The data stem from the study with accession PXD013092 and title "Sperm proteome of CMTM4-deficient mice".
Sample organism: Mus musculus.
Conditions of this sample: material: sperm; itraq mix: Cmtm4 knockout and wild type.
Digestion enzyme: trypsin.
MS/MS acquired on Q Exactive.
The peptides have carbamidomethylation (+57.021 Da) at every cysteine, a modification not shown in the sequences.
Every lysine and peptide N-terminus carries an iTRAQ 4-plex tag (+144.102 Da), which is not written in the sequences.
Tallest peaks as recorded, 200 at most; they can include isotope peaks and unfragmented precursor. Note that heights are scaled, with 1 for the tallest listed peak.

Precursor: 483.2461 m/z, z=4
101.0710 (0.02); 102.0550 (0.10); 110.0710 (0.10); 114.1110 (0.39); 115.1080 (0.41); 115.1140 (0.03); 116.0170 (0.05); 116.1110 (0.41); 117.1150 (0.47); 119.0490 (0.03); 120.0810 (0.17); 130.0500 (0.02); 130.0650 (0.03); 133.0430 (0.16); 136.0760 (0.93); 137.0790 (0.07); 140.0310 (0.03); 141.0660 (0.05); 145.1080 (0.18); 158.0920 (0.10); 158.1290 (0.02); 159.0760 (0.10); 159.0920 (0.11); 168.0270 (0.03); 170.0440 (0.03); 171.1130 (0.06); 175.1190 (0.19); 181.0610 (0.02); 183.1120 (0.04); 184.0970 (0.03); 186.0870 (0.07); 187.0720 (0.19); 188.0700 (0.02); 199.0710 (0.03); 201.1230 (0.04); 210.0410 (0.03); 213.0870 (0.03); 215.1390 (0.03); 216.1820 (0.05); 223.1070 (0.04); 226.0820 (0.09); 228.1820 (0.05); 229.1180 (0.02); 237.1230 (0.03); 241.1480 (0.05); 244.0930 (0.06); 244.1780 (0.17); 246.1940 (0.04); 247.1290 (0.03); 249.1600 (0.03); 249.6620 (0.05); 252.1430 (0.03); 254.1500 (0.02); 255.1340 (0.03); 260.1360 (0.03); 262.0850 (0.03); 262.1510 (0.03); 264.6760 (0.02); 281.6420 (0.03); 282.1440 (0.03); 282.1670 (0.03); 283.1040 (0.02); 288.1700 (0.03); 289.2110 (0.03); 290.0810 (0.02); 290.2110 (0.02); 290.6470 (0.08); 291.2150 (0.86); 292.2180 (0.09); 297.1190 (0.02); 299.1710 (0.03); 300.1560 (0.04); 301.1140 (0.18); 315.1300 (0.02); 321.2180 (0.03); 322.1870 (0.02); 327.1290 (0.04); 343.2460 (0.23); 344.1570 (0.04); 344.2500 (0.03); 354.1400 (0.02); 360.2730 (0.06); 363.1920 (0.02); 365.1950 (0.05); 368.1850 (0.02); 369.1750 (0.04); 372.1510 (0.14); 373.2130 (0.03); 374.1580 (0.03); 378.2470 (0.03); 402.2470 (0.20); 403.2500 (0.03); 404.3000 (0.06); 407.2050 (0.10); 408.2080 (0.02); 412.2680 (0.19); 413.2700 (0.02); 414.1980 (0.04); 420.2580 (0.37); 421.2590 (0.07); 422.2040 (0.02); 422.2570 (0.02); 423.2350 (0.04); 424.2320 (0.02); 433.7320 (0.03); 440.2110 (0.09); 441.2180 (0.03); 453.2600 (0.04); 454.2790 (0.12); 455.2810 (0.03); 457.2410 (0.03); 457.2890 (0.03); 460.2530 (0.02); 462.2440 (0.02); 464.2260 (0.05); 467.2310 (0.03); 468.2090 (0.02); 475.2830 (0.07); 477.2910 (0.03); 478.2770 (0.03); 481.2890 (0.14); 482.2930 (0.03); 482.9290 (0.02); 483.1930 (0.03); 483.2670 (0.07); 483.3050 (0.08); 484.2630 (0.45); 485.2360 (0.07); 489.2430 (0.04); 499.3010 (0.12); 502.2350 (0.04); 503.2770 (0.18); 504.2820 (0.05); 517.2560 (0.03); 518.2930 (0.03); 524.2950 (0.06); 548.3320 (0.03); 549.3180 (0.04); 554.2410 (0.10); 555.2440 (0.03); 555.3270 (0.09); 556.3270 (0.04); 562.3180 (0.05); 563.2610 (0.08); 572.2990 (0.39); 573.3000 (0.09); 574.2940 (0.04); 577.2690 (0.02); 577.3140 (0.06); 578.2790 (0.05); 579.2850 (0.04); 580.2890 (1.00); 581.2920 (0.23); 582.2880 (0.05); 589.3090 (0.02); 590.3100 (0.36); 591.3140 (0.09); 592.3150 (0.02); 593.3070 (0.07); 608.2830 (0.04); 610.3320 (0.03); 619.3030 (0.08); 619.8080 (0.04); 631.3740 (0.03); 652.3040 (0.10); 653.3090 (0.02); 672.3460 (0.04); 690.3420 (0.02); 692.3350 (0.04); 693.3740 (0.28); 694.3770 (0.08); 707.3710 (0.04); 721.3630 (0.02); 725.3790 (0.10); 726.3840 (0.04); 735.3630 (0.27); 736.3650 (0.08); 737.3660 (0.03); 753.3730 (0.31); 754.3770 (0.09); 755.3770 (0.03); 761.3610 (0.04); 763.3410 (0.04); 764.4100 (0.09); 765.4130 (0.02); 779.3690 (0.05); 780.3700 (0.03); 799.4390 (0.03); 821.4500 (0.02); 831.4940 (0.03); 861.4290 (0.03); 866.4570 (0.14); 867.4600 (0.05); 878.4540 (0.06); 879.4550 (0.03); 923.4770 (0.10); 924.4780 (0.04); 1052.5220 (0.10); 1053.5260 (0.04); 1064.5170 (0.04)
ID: VVCSYLGENALCEK
Match confidence: 0.99
Mods: only the fixed ones | Chemical formula: C77[13C]6H136N20[15N]2O26S2 | Precursor mass error: -1.4 ppm | Matched intensity: 66% | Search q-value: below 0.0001 | Neutral mass: 1928.955 Da
Labelled peaks: 102.06: Imm-E | 114.11: reporter ion | 115.11: reporter ion | 115.11: reporter ion | 116.11: reporter ion | 117.12: reporter ion | 133.04: Imm-C(cam) | 136.08: Imm-Y | 137.08: Imm-Y iso1 | 145.11: whole tag | 158.09: internal-NA-CO | 159.08: internal-GE-CO | 171.11: internal-LG | 186.09: internal-NA | 187.07: internal-GE | 216.18: a1 | 226.08: internal-EN-H2O | 244.09: internal-EN | 244.18: b1 | 262.09: internal-CE-CO | 281.64: y3-H2O^2 | 282.14: internal-LGE-H2O | 283.10: internal-GEN-H2O | 290.08: internal-CE | 290.65: y3^2 | 291.22: y1 | 292.22: y1 iso1 | 297.12: internal-ENA-H2O | 299.17: internal-NAL | 300.16: internal-LGE | 301.11: internal-GEN | 315.13: internal-ENA | 343.25: b2 | 344.25: b2 iso1 | 372.15: internal-GENA | 402.25: y2-H2O | 403.25: y2-H2O iso1 | 414.20: internal-LGEN | 420.26: y2 | 421.26: y2 iso1 | 475.28: a3 | 503.28: b3 | 504.28: b3 iso1 | 562.32: a4 | 563.26: y3-NH3 | 572.30: b4-H2O | 573.30: b4-H2O iso1 | 580.29: y3 | 581.29: y3 iso1 | 589.31: y9^2 | 590.31: b4 | 591.31: b4 iso1 | 592.32: b4 iso2 | 693.37: y4 | 694.38: y4 iso1 | 725.38: a5 | 726.38: a5 iso1 | 735.36: b5-H2O | 736.37: b5-H2O iso1 | 737.37: b5-H2O iso2 | 753.37: b5 | 754.38: b5 iso1 | 755.38: b5 iso2 | 764.41: y5 | 765.41: y5 iso1 | 861.43: y6-NH3 | 866.46: b6 | 867.46: b6 iso1 | 878.45: y6 | 879.46: y6 iso1 | 923.48: b7 | 924.48: b7 iso1 | 1052.52: b8 | 1053.53: b8 iso1 | 1064.52: y8